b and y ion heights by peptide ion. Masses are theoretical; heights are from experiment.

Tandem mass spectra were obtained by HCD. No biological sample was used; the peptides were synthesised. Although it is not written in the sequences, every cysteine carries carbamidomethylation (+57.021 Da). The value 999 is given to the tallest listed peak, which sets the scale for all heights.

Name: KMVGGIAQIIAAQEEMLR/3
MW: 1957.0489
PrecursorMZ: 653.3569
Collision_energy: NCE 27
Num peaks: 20
175.119 427 y1
288.203 196 y2
393.221 198 b8++
403.197 159 y6++
419.243 103 y3
438.716 116 y7++
449.763 353 b9++
506.305 139 b10++
530.776 141 y9++
541.823 110 b11++
548.286 235 y4
657.375 125 b7
677.329 444 y5
785.434 832 b8
805.387 486 y6
876.424 623 y7
898.518 766 b9
947.461 999 y8
1011.602 197 b10
1060.546 373 y9

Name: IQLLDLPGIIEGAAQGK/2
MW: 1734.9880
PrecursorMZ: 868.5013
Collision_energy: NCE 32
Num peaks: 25
147.113 13 y1
204.134 44 y2
242.150 507 b2
332.193 39 y3
355.234 382 b3
403.230 93 y4
468.318 100 b4
474.267 47 y5
520.790 51 y11++
531.289 188 y6
577.332 14 y12++
583.345 248 b5
660.331 140 y7
691.388 6 y14++
696.429 53 b6
773.415 132 y8
850.503 15 b8
886.499 23 y9
943.521 68 y10
963.587 7 b9
1040.573 999 y11
1153.658 119 y12
1268.684 207 y13
1381.769 97 y14
1494.853 18 y15

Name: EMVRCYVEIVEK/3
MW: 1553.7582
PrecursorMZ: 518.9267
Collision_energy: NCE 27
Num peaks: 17
147.113 136 y1
261.090 13 b2
276.155 260 y2
358.713 18 y6++
375.224 256 y3
420.181 23 b6++
488.308 336 y4
598.311 339 y9++
617.350 999 y5
647.845 380 y10++
676.291 20 b5
713.365 110 y11++
716.419 478 y6
839.354 77 b6
879.482 24 y7
938.422 22 b7
1067.465 14 b8

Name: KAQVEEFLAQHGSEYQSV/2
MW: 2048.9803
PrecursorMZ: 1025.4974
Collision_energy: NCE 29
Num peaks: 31
118.086 48 y1
200.139 146 b2
205.118 81 y2
328.198 250 b3
333.177 149 y3
427.266 300 b4
496.240 84 y4
556.309 207 b5
641.333 105 b11++
669.844 164 b12++
685.352 224 b6
712.315 21 y6
713.360 164 b13++
777.881 668 b14++
832.420 232 b7
859.413 598 b15++
906.395 539 y8
923.442 999 b16++
925.931 24 y16++
945.504 321 b8
961.450 26 y17++
966.958 391 b17++
1034.454 109 y9
1105.491 353 y10
1144.600 265 b10
1218.575 157 y11
1281.659 168 b11
1338.680 29 b12
1365.643 116 y12
1494.686 50 y13
1554.755 27 b14

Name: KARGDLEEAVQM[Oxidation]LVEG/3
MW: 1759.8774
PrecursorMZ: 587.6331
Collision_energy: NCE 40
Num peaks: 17
200.139 15 b2
205.082 101 y2
321.190 21 b6++
356.240 16 b3
385.711 68 b7++
450.233 178 b8++
485.751 999 b9++
528.289 96 b5
535.285 621 b10++
599.315 515 b11++
672.832 160 b12++
729.375 28 b13++
770.416 96 b7
899.458 155 b8
970.495 239 b9
1069.564 203 b10
1197.622 76 b11

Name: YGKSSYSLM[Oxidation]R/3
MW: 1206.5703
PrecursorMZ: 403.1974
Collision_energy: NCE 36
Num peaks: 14
175.119 999 y1
218.123 94 y3++
221.092 112 b2
322.154 854 y2
349.187 110 b3
435.238 610 y3
436.219 207 b4
522.270 996 y4
523.251 355 b5
685.334 136 y5
686.314 86 b6
772.366 123 y6
773.346 69 b7
859.398 292 y7

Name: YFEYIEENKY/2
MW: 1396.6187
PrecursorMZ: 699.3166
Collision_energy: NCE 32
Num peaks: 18
182.081 79 y1
310.176 288 y2
311.139 999 b2
398.198 10 y6++
424.219 326 y3
440.182 685 b3
479.729 6 y7++
553.262 225 y4
603.245 89 b4
608.780 6 b9++
682.304 339 y5
716.329 11 b5
795.388 230 y6
845.372 7 b6
958.452 240 y7
1087.494 256 y8
1216.552 5 b9
1234.563 72 y9

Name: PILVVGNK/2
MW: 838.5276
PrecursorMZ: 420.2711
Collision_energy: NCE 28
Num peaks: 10
147.113 166 y1
211.144 516 b2
261.156 55 y2
318.177 174 y3
324.228 141 b3
417.246 242 y4
423.297 60 b4
516.314 291 y5
629.398 999 y6
742.482 277 y7

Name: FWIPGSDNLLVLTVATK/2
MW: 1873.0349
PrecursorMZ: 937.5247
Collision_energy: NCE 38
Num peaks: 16
147.113 83 y1
248.160 123 y2
319.198 127 y3
334.155 999 b2
418.266 67 y4
519.314 146 y5
544.292 10 b4
632.398 193 y6
714.409 77 y14++
731.466 137 y7
844.550 124 y8
957.634 38 y9
1071.677 38 y10
1273.736 13 y12
1330.758 54 y13
1427.810 100 y14

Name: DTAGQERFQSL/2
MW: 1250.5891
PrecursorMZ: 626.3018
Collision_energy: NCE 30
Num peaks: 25
132.102 211 y1
217.082 475 b2
219.134 778 y2
288.119 83 b3
345.140 135 b4
347.193 50 y3
379.675 24 b7++
453.209 43 b8++
454.235 22 y7++
473.199 57 b5
482.746 18 y8++
494.261 20 y4
517.239 51 b9++
518.265 63 y9++
560.755 86 b10++
602.242 22 b6
650.362 228 y5
758.343 172 b7
779.405 504 y6
905.411 219 b8
907.463 280 y7
964.485 999 y8
1033.470 505 b9
1035.522 622 y9
1120.502 75 b10

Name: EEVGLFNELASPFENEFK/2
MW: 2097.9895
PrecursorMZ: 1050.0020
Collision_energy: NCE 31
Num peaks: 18
147.113 85 y1
259.092 479 b2
294.181 166 y2
358.161 149 b3
415.182 203 b4
528.266 229 b5
537.267 246 y4
666.309 166 y5
813.378 76 y6
910.430 993 y7
918.420 90 b8
997.463 999 y8
1068.500 871 y9
1181.584 472 y10
1310.626 226 y11
1424.669 487 y12
1571.738 395 y13
1741.843 128 y15